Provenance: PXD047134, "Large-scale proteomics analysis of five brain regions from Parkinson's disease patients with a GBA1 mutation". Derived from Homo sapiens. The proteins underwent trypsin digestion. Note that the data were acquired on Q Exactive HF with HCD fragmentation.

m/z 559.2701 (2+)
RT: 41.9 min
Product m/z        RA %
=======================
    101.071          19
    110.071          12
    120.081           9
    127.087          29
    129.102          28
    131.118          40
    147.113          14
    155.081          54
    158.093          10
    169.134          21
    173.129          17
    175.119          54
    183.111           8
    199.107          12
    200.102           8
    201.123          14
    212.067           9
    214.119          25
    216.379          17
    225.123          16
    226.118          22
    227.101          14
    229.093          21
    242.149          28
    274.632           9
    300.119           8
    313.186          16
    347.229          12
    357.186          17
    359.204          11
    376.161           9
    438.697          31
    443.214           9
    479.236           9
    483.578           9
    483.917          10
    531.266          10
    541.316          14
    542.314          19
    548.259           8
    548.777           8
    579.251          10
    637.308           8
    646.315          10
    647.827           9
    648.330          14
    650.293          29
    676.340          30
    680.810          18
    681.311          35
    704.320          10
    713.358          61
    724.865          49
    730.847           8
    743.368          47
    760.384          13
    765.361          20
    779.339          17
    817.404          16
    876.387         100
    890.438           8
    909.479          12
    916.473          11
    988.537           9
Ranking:
- LQPEAGESMR (near certain, 99%)
Elemental formula: C45H76N14O17S | Error: +2.0 ppm | Bonds covered: 5 of 9 | Protein match: Cyclin-dependent kinase 14 (CDK14, O94921) | Location: 443-452 | Species: Homo sapiens | Measured neutral mass: 1116.526 Da | Order not fixed by the main ion series: L1-Q2, G6-M9
Annotated peaks:
immonium Q: 101.07
y(1)-NH3: 158.09
y(1): 175.12
b(2)-NH3: 225.12
b(2): 242.15
y(3)-NH3: 376.16
y(8) 2+: 438.70
y(5): 579.25
y(6): 650.29
y(7): 779.34
y(8): 876.39
Further peaks fit a co-eluting peptide: HNQVSAQPVPQEPSR [z=3] - y(3) 359.20, b(4) 479.24, b(6) 637.31, y(6) 713.36, b(7) 765.36, y(8) 909.48